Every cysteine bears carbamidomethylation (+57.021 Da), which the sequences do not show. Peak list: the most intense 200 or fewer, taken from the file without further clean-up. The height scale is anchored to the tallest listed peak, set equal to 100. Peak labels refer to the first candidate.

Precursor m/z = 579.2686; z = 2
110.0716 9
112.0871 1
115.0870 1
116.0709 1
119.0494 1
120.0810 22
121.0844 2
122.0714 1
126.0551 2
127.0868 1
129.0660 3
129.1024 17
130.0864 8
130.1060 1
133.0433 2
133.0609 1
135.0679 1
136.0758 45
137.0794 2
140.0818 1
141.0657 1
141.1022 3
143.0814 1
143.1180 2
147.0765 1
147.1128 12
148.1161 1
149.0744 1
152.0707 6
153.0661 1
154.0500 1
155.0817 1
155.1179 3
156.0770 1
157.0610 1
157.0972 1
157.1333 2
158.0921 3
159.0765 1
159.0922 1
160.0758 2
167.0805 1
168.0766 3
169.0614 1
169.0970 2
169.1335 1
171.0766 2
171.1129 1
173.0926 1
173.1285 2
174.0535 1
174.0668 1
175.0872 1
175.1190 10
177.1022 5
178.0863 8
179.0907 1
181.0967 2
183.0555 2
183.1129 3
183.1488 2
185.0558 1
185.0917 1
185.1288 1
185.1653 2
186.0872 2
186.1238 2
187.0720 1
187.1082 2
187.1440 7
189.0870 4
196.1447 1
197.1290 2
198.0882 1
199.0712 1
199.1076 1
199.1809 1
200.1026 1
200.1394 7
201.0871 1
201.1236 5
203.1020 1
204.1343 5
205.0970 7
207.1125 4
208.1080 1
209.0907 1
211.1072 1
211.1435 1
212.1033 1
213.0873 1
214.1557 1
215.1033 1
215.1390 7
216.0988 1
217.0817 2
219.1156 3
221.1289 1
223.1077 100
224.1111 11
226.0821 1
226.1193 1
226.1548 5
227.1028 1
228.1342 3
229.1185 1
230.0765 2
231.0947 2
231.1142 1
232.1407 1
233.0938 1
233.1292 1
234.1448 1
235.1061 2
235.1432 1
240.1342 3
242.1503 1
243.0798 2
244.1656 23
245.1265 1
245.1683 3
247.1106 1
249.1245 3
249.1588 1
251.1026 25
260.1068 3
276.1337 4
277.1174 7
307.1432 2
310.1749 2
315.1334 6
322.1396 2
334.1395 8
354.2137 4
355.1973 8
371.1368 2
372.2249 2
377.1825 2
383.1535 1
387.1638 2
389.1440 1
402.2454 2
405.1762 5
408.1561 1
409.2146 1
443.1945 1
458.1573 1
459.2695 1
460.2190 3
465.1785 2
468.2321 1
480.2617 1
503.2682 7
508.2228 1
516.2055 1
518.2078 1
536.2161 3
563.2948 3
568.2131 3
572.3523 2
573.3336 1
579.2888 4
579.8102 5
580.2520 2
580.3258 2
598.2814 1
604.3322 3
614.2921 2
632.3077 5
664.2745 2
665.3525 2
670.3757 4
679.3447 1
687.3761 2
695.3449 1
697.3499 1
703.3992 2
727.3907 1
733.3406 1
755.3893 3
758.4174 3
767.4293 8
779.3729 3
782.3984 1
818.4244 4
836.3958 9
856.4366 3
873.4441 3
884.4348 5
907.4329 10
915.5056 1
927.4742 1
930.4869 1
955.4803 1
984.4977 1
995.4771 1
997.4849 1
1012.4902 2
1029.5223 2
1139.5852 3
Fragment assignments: a_2 223.1077, imm. Y 136.0758, b_2 251.1026, y_2 244.1656, imm. F 120.0810, y_1-H2O 129.1024, y_1 147.1128, a_2 isotope 224.1111, y_8 907.4329, y_7 836.3958, GFE internal 334.1395, y_3-NH3 355.1973, y_1-NH3 130.0864, FE internal 277.1174, GF internal 205.0970, y_4 503.2682, AGFE internal 405.1762, y_5 632.3077, y_2-H2O 226.1548, GF-CO internal 177.1022, y_3-H2O 354.2137, AGF internal 276.1337, YA-CO internal 207.1125, MQ internal 260.1068, FE-CO internal 249.1245, FEMQ internal 536.2161, y_6 779.3729, AG internal 129.0660, y_2 isotope 245.1683, YA internal 235.1061, imm. Y isotope 137.0794, y_3 372.2249, GFEM internal 465.1785, imm. F isotope 121.0844, b_3 322.1396, y_5-H2O 614.2921, QP internal 226.1193, b_5-H2O 508.2228, FEM internal 408.1561, y_1-H2O isotope 130.1060, b_2-H2O 233.0938, y_1 isotope 148.1161
Candidate sequences:
- SYAGFEMQPK 99%
Molecular formula: C52H76N12O16S | Calculated mass: 1156.5223 Da | Mass error: +0.3 ppm | Matched intensity: 55% | Bond coverage: 8 of 9 | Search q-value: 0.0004 | Precursor neutral mass: 1156.523 Da

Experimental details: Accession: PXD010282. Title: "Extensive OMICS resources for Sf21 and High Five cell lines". Species in the dataset: Spodoptera frugiperda and Trichoplusia ni. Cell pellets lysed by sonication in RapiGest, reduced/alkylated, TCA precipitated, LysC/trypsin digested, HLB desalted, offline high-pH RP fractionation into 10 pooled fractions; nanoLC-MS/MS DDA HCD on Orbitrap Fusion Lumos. Sample details: strain: Sf21; material: cells; extract: tryptic peptides, high pH reversed-phase prefractionated; method: MaxQuant Andromeda peak list, HCD FTMS. Proteins were proteolysed with trypsin. Fragment m/z values are singly charged equivalents where a charge could be assigned, and as recorded otherwise.